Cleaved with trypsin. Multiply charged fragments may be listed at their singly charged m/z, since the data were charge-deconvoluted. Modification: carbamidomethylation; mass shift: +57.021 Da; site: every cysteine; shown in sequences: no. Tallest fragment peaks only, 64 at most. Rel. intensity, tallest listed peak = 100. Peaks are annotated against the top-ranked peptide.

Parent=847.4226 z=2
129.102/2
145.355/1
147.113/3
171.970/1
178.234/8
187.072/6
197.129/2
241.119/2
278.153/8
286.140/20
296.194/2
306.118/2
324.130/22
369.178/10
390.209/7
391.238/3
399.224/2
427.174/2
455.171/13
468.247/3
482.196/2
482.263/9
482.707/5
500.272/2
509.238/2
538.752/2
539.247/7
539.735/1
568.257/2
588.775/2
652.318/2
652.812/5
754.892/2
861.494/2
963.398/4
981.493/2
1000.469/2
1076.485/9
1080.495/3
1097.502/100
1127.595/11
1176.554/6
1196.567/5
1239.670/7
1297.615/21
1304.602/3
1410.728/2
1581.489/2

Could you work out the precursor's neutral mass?
Mass (neutral) 1692.831 Da, computed as (m/z − 1.00728) × 2.

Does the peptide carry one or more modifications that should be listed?
No, nothing to report.

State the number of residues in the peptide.
14 residues in total.

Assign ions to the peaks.
147.113 y1, 278.153 y2, 391.238 y3, 1239.670 y10, 187.072 b2, 324.130 b3, 455.171 b4, 568.257 b5, 963.398 b8, 1076.485 b9, 129.102 y1-H2O, 306.118 b3-H2O, 427.174 a4, 509.238 internal-IHEE

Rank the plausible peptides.
DAHMIHEELVQLMK (99%)

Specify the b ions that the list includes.
b2, b3, b4, b5, b8 and b9.

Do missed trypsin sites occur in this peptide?
Zero.